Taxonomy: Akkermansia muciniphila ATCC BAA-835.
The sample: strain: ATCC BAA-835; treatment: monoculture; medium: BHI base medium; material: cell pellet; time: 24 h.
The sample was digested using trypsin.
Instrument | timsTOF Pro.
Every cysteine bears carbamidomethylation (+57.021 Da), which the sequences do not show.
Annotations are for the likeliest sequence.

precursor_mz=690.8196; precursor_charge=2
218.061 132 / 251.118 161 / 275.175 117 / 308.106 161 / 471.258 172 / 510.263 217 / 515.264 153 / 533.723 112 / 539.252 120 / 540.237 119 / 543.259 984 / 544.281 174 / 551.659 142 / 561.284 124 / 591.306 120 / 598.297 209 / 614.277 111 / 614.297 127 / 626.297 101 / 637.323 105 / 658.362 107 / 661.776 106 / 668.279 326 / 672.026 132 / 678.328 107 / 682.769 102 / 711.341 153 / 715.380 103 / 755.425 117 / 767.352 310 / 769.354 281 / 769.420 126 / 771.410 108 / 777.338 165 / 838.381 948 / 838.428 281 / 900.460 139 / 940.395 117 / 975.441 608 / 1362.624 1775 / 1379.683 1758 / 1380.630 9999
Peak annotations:
1380.63 precursor
543.26 b4
838.38 y7
975.44 y8
668.28 y5
767.35 y6
614.30 b5
626.30 y10^2
Interpretation: EYIHAVEFCGR
Posterior probability: 99%
Precursor mass error: -3.3 ppm
Backbone bonds with an ion: 5 of 10
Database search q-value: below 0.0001
Protein: beta-N-acetylhexosaminidase (Amuc_1815, B2UN22)
Position in protein: 336-346
Species: Akkermansia muciniphila
Measured neutral mass: 1379.625 Da
Stretches of unproven order: Y2-I3, E7-R11